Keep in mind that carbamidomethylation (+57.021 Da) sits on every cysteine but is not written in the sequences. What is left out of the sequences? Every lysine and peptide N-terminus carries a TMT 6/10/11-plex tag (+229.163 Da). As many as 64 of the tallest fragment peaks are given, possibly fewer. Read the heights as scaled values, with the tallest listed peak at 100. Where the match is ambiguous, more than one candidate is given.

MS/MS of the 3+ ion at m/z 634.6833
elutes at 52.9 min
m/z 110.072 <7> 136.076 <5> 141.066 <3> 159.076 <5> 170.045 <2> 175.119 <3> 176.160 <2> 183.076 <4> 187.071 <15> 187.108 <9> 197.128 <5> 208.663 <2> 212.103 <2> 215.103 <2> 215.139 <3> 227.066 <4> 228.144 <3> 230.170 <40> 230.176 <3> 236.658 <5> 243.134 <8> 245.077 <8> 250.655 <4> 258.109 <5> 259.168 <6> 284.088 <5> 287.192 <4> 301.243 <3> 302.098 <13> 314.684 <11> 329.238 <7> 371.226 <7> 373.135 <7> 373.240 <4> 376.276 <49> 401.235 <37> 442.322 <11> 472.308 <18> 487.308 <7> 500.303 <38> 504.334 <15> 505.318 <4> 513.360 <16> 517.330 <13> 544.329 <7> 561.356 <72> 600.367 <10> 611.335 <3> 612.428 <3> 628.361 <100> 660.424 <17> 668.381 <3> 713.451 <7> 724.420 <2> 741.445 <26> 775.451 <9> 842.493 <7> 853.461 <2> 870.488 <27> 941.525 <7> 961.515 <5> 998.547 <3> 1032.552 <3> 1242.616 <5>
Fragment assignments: 159.076: GE-CO internal; 187.071: GE internal; 187.108: DV-CO internal; 215.103: DV internal; 215.139: LE-CO internal; 227.066: ED-H2O internal; 230.170: tag ion; 243.134: LE internal; 245.077: ED internal; 258.109: EAG internal; 284.088: GED-H2O internal; 287.192: b1; 302.098: GED internal; 373.135: AGED internal; 373.240: a2; 376.276: y1; 401.235: b2; 472.308: a3; 487.308: y2-NH3; 500.303: b3; 504.334: y2; 544.329: y3-NH3; 561.356: y3; 600.367: a4; 611.335: b4-NH3; 628.361: b4; 660.424: y4; 713.451: a5; 724.420: b5-NH3; 741.445: b5; 775.451: y5; 842.493: a6; 853.461: b6-NH3; 870.488: b6; 941.525: b7; 961.515: y7; 998.547: b8; 1032.552: y8; 1242.616: b10
Interpretation: GNVQLEAGEDVGQK
Match confidence: confident
Could also be: -
PTMs: only the fixed ones
Formula: C75[13C]8H138N20[15N]2O28
Theoretical neutral mass: 1901.0260 Da
Error: +1.1 ppm
Matched intensity: 82%
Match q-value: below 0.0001
Protein's organism: Homo sapiens
Measured neutral mass: 1901.028 Da
Order not shown by the fragments: none

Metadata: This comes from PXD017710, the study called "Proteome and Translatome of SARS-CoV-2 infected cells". The sample material stems from Homo sapiens. Proteolysis: trypsin. Recorded with HCD fragmentation (instrument: Q Exactive HF).